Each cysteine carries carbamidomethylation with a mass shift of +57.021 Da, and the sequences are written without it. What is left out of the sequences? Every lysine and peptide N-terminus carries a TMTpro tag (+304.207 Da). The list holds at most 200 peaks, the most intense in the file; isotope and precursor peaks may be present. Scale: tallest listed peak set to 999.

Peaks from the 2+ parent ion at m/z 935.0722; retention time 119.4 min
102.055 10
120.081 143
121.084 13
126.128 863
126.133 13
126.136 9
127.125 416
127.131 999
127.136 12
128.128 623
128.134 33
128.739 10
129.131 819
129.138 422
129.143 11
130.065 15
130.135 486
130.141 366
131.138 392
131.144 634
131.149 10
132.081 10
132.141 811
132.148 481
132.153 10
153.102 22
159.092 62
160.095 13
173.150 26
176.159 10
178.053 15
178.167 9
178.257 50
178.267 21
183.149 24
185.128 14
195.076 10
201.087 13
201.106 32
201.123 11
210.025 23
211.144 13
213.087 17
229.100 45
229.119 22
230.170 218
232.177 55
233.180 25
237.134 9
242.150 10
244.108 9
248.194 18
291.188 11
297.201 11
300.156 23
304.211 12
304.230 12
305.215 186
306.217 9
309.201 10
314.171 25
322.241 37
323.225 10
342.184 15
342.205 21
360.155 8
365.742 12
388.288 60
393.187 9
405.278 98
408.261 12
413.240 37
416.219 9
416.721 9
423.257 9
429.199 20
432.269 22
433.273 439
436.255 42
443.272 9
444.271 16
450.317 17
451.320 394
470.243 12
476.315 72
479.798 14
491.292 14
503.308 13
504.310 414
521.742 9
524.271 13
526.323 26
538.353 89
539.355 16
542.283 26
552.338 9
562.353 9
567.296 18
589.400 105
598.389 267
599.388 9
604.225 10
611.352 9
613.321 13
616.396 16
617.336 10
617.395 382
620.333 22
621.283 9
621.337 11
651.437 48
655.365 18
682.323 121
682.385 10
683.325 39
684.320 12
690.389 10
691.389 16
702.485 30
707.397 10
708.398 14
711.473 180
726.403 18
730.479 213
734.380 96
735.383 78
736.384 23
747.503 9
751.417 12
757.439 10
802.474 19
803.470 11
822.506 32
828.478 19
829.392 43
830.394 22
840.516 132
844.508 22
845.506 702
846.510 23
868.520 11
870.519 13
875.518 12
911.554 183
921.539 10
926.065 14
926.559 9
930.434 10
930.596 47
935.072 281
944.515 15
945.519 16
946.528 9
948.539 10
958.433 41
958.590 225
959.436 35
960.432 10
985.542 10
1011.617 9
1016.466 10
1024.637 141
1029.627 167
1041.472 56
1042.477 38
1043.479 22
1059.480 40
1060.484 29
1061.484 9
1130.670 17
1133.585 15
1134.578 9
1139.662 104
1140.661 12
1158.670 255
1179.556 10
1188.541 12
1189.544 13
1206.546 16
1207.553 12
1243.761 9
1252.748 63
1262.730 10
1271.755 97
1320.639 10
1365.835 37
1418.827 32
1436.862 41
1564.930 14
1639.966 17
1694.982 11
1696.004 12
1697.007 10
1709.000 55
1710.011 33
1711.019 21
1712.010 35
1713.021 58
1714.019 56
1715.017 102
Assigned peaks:
y1 451.32
y2 598.39
y3 711.47
y4 840.52
y5 911.55
y6 1024.64
y7 1139.66
y8 1252.75
y9 1365.84
y10 1436.86
b1 433.27
b2 504.31
b3 617.40
b4 730.48
b5 845.51
b6 958.59
b7 1029.63
b8 1158.67
b9 1271.76
b10 1418.83
y4-H2O 822.51
b5-NH3 828.48
b7-H2O 1011.62
a1 405.28
a2 476.32
a3 589.40
a4 702.49
a6 930.60
a8 1130.67
a9 1243.76
precursor-H2O++ 926.07
precursor++ 935.07
AL internal 185.13
AE internal 201.09
LD-CO internal 201.12
LD internal 229.12
DIA internal 300.16
IAE internal 314.17
LLD internal 342.21
ALLD internal 413.24
DIAE internal 429.20
immonium E 102.06
immonium F 120.08
tag ion 305.22
reporter 126.13
reporter 126.13
reporter 126.14
reporter 127.13
reporter 127.13
reporter 127.14
reporter 128.13
reporter 128.13
reporter 129.13
reporter 129.14
reporter 129.14
reporter 130.14
reporter 130.14
reporter 131.14
reporter 131.14
reporter 131.15
reporter 132.14
reporter 132.15
reporter 132.15
immonium F 13C 121.08
tag ion 13C 306.22
y2 13C 599.39
b5 13C 846.51
precursor-H2O++ 13C 926.56
y7 13C 1140.66
Assignment: QALLDIAELFK (confidence 99%)
Elemental formula: C75[13C]14H147N15[15N]4O23; Calculated mass: 1868.1268 Da; Intensity explained: 81%; Backbone bonds with an ion: 10 of 10; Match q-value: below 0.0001; From protein: Carnitine O-palmitoyltransferase 1, muscle isoform (Cpt1b, Q924X2); Precursor neutral mass: 1868.130 Da; Residues whose order the peaks leave open: none

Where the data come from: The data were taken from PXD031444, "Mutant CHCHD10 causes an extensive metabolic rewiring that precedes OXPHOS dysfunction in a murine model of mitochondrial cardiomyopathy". Species: Mus musculus. Recorded for this sample: material: heart. Proteolysis was carried out with trypsin. How were the spectra acquired? On Orbitrap Fusion Lumos, using HCD.